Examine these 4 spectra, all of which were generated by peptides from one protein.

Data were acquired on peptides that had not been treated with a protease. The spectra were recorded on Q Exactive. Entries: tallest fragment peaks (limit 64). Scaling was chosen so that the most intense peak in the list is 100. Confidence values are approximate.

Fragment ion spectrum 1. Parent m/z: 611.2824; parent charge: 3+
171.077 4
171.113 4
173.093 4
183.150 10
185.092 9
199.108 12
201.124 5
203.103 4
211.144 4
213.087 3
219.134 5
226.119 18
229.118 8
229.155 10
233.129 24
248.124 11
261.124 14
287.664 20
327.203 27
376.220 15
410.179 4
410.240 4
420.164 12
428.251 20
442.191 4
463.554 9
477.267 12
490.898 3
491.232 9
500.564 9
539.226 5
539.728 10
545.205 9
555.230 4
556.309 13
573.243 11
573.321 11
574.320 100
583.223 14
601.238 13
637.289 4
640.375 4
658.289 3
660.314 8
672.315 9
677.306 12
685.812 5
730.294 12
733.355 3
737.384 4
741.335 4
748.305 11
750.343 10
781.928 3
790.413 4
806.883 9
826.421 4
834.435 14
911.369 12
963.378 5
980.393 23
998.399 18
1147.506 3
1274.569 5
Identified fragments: [(171.113, "internal-PT-CO"), (185.092, "internal-SP"), (199.108, "internal-PT"), (233.129, "internal-PY-CO"), (248.124, "y2+"), (261.124, "internal-PY"), (287.664, "y5++"), (327.203, "internal-PTK"), (376.220, "y3+"), (420.164, "b4-H2O+"), (428.251, "internal-PTKT"), (477.267, "y4+"), (539.226, "b9-H2O++"), (556.309, "y5-H2O+"), (573.243, "a5+"), (574.320, "y5+"), (583.223, "b5-H2O+"), (601.238, "b5+"), (730.294, "b6-H2O+"), (737.384, "y6+"), (748.305, "b6+"), (834.435, "y7+"), (911.369, "b7+"), (980.393, "b8-H2O+"), (998.399, "b8+")]
Likeliest peptide: EGNHYFYSPYPTKTQ
Reliability: 0.99

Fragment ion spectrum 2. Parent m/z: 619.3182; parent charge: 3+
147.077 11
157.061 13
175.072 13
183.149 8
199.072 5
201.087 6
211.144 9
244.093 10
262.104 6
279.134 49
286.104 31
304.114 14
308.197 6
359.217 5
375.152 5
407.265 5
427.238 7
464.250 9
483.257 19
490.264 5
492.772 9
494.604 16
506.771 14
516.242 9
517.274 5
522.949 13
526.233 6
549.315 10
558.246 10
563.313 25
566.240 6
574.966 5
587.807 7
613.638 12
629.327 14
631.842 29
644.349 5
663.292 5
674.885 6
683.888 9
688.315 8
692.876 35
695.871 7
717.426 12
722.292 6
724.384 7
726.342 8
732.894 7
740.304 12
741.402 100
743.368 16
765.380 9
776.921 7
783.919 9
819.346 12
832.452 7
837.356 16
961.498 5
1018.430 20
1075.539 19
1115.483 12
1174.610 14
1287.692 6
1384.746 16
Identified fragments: [(147.077, "a2+"), (157.061, "b2-H2O+"), (175.072, "b2+"), (183.149, "internal-PL-CO"), (201.087, "internal-EA"), (211.144, "internal-PL"), (244.093, "internal-NE"), (286.104, "b3-H2O+"), (304.114, "b3+"), (308.197, "internal-PPL"), (359.217, "y6++"), (375.152, "b4+"), (407.265, "internal-PPLV"), (490.264, "y4+"), (587.807, "y10++"), (613.638, "parent-NH3+++"), (644.349, "y11++"), (692.876, "y12++"), (717.426, "y6+"), (732.894, "y13-NH3++"), (741.402, "y13++"), (776.921, "y14++"), (832.452, "y7+"), (961.498, "y8+"), (1075.539, "y9+"), (1174.610, "y10+"), (1287.692, "y11+"), (1384.746, "y12+")]
Likeliest peptide: SSEAPPLVNEDVKRTVD
Reliability: 0.99

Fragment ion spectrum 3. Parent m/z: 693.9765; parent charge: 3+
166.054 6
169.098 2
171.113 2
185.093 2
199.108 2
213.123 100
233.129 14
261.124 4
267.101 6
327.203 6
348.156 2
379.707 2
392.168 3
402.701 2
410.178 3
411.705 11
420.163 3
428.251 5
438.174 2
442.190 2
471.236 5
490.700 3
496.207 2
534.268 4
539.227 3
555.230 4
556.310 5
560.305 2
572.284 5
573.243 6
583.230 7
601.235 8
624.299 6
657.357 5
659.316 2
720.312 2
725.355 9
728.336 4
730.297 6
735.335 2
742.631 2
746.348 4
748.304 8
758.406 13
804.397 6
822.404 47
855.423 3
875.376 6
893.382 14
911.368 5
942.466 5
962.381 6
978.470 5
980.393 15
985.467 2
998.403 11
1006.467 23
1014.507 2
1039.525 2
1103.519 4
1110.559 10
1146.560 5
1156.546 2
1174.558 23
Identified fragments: [(166.054, "y1+"), (267.101, "y2+"), (327.203, "internal-PTK"), (348.156, "internal-YSP"), (379.707, "y7-CH4SO++"), (402.701, "y7-H2O++"), (410.178, "a4+"), (411.705, "y7++"), (420.163, "b4-H2O+"), (428.251, "internal-PTKT"), (438.174, "b4+"), (490.700, "b8-H2O++"), (496.207, "y4+"), (539.227, "b9-H2O++"), (556.310, "internal-PTKTQ"), (560.305, "y5-CH4SO+"), (573.243, "a5+"), (583.230, "b5-H2O+"), (601.235, "b5+"), (624.299, "y5+"), (657.357, "internal-PTKTQT"), (720.312, "a6+"), (725.355, "y6+"), (730.297, "b6-H2O+"), (748.304, "b6+"), (758.406, "y7-CH4SO+"), (804.397, "y7-H2O+"), (822.404, "y7+"), (911.368, "b7+"), (980.393, "b8-H2O+"), (985.467, "y8+"), (998.403, "b8+")]
Likeliest peptide: EGNHYFYSPYPTKTQTM(ox)
Reliability: 0.99

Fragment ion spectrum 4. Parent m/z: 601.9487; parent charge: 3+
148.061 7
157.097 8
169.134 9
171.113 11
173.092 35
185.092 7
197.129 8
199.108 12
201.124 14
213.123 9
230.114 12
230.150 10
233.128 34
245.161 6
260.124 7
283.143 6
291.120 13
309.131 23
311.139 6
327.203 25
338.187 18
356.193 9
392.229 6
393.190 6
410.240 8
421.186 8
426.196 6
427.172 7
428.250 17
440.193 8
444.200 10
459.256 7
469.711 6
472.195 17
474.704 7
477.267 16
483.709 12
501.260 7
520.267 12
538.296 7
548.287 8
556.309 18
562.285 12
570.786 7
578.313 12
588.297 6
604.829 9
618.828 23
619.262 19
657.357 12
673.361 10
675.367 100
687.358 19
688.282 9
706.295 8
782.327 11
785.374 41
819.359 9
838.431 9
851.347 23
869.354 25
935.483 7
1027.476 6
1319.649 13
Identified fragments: [(230.114, "y2-H2O+"), (291.120, "b3-H2O+"), (309.131, "b3+"), (327.203, "internal-PTK"), (338.187, "y6++"), (428.250, "internal-PTKT"), (444.200, "a4+"), (459.256, "y4-H2O+"), (472.195, "b4+"), (474.704, "b8-H2O++"), (477.267, "y4+"), (483.709, "b8++"), (556.309, "internal-PTKTQ"), (578.313, "y5+"), (619.262, "b5+"), (657.357, "y6-H2O+"), (675.367, "y6+"), (782.327, "b6+"), (838.431, "y7+"), (851.347, "b7-H2O+"), (869.354, "b7+"), (935.483, "y8+")]
Likeliest peptide: GNHYFYSPYPTKTQT
Reliability: 0.99

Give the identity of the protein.
Dolichyl-diphosphooligosaccharide--protein glycosyltransferase subunit 1 (Rpn1, Q91YQ5, Mus musculus).

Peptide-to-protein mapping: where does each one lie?
SSEAPPLVNEDVKRTVD (26-42), EGNHYFYSPYPTKTQ (158-172), EGNHYFYSPYPTKTQTM (158-174), GNHYFYSPYPTKTQT (159-173).

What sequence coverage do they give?
The coverage comes to 34 of 608 residues, or 6%.